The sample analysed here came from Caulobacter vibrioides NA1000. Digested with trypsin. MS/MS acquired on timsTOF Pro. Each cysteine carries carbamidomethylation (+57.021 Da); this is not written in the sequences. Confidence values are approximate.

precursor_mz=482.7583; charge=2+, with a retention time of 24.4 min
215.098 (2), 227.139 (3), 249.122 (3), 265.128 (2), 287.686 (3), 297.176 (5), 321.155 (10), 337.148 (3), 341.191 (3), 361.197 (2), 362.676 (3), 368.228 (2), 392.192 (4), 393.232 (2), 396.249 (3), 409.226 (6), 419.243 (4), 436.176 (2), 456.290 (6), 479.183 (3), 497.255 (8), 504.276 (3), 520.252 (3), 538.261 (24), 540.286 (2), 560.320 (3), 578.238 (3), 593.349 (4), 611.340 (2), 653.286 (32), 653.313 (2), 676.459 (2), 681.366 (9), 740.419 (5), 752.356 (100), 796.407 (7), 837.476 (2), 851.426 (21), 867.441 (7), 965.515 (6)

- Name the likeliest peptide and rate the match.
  {"IVVDEAYR": "confident, 99%"}

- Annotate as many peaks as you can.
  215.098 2 n/a
227.139 3 n/a
249.122 3 n/a
265.128 2 n/a
287.686 3 n/a
297.176 5 n/a
321.155 10 y2-17
337.148 3 n/a
341.191 3 n/a
361.197 2 n/a
362.676 3 n/a
368.228 2 n/a
392.192 4 y3-17
393.232 2 n/a
396.249 3 n/a
409.226 6 n/a
419.243 4 n/a
436.176 2 n/a
456.290 6 n/a
479.183 3 n/a
497.255 8 n/a
504.276 3 n/a
520.252 3 y4-18
538.261 24 y4
540.286 2 n/a
560.320 3 n/a
578.238 3 n/a
593.349 4 n/a
611.340 2 n/a
653.286 32 y5
653.313 2 n/a
676.459 2 n/a
681.366 9 n/a
740.419 5 n/a
752.356 100 y6
796.407 7 n/a
837.476 2 n/a
851.426 21 y7
867.441 7 n/a
965.515 6 n/a

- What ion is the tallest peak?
  m/z 752.356 is y6: the last 6 residues (VDEAYR), charge 1+.

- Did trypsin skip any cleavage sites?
  There are none.

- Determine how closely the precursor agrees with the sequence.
  By calculation the m/z is 482.7585, which means an error of -0.5 ppm.

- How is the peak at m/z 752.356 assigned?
  m/z: 752.356 | Ion: y6 | Description: the last 6 residues (VDEAYR), charge 1+